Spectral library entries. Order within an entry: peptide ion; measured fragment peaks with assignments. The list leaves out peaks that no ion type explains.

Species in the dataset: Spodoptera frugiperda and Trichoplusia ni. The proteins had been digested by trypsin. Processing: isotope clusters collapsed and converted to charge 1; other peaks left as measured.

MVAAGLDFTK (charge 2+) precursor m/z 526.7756
115.087 4 <internal AA-CO>
120.081 14 <imm(F)>
129.066 2 <internal AG>
129.102 17 <y_1-H2O>
130.086 9 <y_1-NH3>
143.081 4 <internal AA>
143.118 6 <internal VA-CO>
147.113 16 <y_1>
171.113 6 <internal VA>
200.103 4 <internal AAG>
201.123 5 <internal LD-CO>
203.121 100 <a_2>
229.119 1 <internal LD>
230.149 3 <y_2-H2O>
231.116 25 <b_2>
242.150 3 <internal VAA>
248.160 12 <y_2>
249.123 3 <internal FT>
286.140 7 <internal GLD>
302.153 8 <b_3>
357.175 6 <internal AGLD>
364.148 2 <internal DFT>
377.221 2 <y_3-H2O>
395.229 14 <y_3>
433.207 2 <internal GLDF>
510.250 10 <y_4>
662.352 1 <y_6-H2O>
680.360 15 <y_6>
733.385 1 <y_7-H2O>
751.397 13 <y_7>
804.422 3 <y_8-H2O>
822.434 33 <y_8>
921.511 4 <y_9>
Chance of being right: 99%